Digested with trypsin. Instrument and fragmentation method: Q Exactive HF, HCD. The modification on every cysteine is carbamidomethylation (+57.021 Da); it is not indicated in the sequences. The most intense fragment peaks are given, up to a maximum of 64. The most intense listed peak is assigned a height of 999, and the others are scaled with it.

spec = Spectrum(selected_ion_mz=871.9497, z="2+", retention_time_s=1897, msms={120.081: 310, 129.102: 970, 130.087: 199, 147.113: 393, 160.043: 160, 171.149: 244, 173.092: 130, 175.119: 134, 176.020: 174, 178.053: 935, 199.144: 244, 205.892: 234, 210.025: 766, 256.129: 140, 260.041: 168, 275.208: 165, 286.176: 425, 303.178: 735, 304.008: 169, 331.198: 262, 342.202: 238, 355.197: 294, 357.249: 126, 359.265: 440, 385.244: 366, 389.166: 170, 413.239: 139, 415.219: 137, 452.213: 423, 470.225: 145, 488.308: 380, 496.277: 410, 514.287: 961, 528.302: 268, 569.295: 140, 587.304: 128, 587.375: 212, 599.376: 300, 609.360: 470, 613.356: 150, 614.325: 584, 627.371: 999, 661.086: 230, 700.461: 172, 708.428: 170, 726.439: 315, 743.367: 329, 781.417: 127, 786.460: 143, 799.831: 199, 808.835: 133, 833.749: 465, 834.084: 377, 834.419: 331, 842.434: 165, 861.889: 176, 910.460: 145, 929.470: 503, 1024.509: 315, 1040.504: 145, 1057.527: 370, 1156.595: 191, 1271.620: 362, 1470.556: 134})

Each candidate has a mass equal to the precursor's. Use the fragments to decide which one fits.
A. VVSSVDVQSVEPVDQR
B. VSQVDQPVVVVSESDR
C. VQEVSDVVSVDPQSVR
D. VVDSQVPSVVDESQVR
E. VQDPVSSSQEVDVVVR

Result: A, VVSSVDVQSVEPVDQR. Tally of matched b and y ions: 12 for A, 1 for B, 1 for C, 2 for D and 1 for E.

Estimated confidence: 0.99
Identified fragments: {"171.149": "a2", "175.119": "y1", "199.144": "b2", "286.176": "b3", "303.178": "y2", "355.197": "b4-H2O", "389.166": "int SSVD", "569.295": "b6-H2O", "587.304": "b6", "614.325": "y5", "743.367": "y6", "842.434": "y7", "929.470": "y8", "1040.504": "y9-NH3", "1057.527": "y9", "1156.595": "y10", "1271.620": "y11"}